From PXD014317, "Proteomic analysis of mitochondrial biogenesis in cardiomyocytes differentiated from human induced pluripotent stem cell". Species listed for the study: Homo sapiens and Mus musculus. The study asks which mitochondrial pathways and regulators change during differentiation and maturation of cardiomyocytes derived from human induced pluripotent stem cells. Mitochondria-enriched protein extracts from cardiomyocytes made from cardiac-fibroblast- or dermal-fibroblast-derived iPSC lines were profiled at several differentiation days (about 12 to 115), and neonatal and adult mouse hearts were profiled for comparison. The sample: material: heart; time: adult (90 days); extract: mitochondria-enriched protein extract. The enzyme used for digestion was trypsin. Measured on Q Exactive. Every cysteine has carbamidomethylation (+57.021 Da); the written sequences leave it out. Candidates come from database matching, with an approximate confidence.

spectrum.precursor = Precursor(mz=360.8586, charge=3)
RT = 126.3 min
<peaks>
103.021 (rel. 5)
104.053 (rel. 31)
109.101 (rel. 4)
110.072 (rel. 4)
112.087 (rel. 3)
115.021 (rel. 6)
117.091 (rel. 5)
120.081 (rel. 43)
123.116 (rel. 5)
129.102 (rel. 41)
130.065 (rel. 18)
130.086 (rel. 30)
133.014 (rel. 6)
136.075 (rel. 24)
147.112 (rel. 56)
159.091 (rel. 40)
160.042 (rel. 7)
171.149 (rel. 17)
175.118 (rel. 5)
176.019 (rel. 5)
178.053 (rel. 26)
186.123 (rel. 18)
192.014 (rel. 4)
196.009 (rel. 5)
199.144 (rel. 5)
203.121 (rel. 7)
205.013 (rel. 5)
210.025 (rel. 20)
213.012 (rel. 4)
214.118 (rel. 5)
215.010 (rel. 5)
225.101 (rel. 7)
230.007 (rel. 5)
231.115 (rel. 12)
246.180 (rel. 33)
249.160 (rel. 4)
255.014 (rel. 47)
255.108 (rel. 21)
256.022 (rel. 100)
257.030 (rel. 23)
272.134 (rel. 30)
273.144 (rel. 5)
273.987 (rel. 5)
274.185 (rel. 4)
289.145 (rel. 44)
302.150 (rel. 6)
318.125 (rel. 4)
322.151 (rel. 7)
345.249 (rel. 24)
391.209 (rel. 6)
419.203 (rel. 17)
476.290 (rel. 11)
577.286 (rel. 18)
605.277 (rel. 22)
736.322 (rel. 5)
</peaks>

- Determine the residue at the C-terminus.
  Lysine, written K.

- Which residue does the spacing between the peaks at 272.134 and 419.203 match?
  A residue mass of 147.068, that of phenylalanine (F), matches the observed gap of 147.069.

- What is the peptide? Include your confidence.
  * DRFWMVVK (prob. 0.99)

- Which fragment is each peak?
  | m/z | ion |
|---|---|
| 104.053 | immonium M |
| 112.087 | immonium R-NH3 |
| 120.081 | immonium F |
| 129.102 | y1-H2O |
| 130.086 | y1-NH3 |
| 147.112 | y1 |
| 159.091 | immonium W |
| 171.149 | int(VV-CO) |
| 199.144 | int(VV) |
| 203.121 | int(MV-CO) |
| 231.115 | int(MV) |
| 246.180 | y2 |
| 255.108 | b2-NH3 |
| 272.134 | b2 |
| 318.125 | int(WM) |
| 345.249 | y3 |
| 391.209 | a3 |
| 419.203 | b3 |
| 476.290 | y4 |
| 577.286 | a4 |
| 605.277 | b4 |
| 736.322 | b5 |

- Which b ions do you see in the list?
  b2, b3, b4 and b5.